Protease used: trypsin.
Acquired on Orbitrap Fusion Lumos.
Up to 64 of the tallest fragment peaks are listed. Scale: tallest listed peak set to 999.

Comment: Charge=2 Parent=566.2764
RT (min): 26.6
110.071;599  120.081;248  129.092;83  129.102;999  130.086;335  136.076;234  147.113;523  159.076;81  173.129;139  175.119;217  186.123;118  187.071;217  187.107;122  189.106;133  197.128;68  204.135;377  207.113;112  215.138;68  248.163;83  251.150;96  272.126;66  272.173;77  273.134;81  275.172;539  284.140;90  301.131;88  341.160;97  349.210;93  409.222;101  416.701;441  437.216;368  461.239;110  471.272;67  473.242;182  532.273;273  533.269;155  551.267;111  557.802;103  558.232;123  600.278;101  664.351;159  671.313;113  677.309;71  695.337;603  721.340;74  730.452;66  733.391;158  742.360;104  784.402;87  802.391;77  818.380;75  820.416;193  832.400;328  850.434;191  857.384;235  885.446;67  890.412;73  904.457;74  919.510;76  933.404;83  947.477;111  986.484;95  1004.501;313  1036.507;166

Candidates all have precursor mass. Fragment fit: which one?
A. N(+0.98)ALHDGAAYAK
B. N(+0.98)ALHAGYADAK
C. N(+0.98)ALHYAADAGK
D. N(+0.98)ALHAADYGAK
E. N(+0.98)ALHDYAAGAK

C = N(+0.98)ALHYAADAGK. Matches among the b and y ions: 7 for A, 8 for B, 15 for C, 9 for D and 9 for E.

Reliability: high, 98%
Peak annotations:
- imm H, 110.071
- y1-H2O, 129.102
- y1-NH3, 130.086
- imm Y, 136.076
- y1, 147.113
- a2, 159.076
- y2-H2O, 186.123
- b2, 187.071
- y2-NH3, 187.107
- y2, 204.135
- LH internal, 251.150
- HY-CO internal, 273.134
- y3, 275.172
- HY internal, 301.131
- a4, 409.222
- y8 2+, 416.701
- b4, 437.216
- y5, 461.239
- y9 2+, 473.242
- y6, 532.273
- b5, 600.278
- b6, 671.313
- y7, 695.337
- b7, 742.360
- y8, 832.400
- b8, 857.384